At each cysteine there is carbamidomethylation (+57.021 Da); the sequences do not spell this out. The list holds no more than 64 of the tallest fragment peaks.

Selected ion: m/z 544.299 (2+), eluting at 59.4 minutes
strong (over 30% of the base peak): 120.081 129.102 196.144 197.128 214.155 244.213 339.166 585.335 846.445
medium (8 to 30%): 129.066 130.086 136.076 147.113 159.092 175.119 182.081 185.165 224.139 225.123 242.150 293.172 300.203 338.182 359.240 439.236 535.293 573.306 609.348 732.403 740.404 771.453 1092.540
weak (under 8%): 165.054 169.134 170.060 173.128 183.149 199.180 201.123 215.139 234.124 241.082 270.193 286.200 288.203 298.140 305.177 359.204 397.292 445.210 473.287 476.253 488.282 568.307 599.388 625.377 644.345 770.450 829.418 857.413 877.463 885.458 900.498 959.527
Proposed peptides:
1. QINFPEAIR | 99%
Chemical formula: C49H78N14O14
Calculated monoisotopic mass: 1086.5822 Da
Backbone bonds with an ion: 8 of 8
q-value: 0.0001
Precursor neutral mass: 1086.583 Da
Identified fragments:
y5+ 585.34
y7+ 846.45
imm(F) 120.08
a2+ 214.16
b3-NH3+ 339.17
y6+ 732.40
y1+ 175.12
precursor-H2O++ 535.29
y3+ 359.24
b2-NH3+ 225.12
b3-H2O+ 338.18
b2-H2O+ 224.14
y5++ 293.17
b2+ 242.15
y5-NH3+ 568.31
y7-NH3+ 829.42
y4+ 488.28
internal FPEA 445.21
y2+ 288.20
y2-H2O+ 270.19
y8+ 959.53
internal PEA 298.14

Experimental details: The sample was prepared from Entamoeba histolytica HM-1:IMSS. The study asks which proteins bind the Rho small GTPase EhRacM, a negative regulator of macropinocytosis in Entamoeba histolytica. HA-tagged EhRacM and an empty HA vector (mock) were expressed in trophozoites, crosslinked, and immunoprecipitated with anti-HA. Three independent co-IP pairs were analysed by shotgun proteomics. Sample details: strain: HM-1:IMSS; material: trophozoites; genotype: empty vector (pEhEx-HA mock); treatment: DSP crosslinking; medium: BIS medium; extract: anti-HA co-immunoprecipitation eluate. For digestion, trypsin was used. Note that the instrument was Orbitrap Fusion Lumos.